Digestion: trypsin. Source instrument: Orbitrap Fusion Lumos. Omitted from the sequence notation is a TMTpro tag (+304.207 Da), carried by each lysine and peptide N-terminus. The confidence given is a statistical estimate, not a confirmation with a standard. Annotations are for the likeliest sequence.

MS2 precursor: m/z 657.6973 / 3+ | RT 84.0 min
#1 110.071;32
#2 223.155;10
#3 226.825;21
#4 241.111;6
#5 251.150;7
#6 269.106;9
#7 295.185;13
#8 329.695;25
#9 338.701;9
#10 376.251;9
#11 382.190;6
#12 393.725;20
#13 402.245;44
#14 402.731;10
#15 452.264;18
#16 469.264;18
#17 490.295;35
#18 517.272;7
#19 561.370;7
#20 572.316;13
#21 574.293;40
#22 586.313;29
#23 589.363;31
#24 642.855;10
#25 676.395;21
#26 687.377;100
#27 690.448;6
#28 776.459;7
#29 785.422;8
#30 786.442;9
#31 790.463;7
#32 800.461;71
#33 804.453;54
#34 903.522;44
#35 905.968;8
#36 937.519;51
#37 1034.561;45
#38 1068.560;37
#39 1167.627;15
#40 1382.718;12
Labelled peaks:
402.245  y4
517.272  y5
574.293  y6
687.377  y7
800.461  y8
937.519  y9
469.264  y9(2+)
1068.560  y10
1167.627  y11
1382.718  y13
376.251  b1
490.295  b2
589.363  b3
676.395  b4
804.453  b5
903.522  b6
1034.561  b7
586.313  b8(2+)
642.855  b9(2+)
785.422  b12(2+)
786.442  b5-H2O
561.370  a3
776.459  a5
223.155  internal-HI-CO
241.111  internal-MH-CO
251.150  internal-HI
269.106  internal-MH
382.190  internal-MHI
110.071  imm. H
Best candidate: ANVSQVMHIIGDVAGR [near certain, 99%]
Calculated mass: 1970.0692 Da
Precursor error: +0.4 ppm
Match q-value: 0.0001
Residues the ladder does not order: V13-R16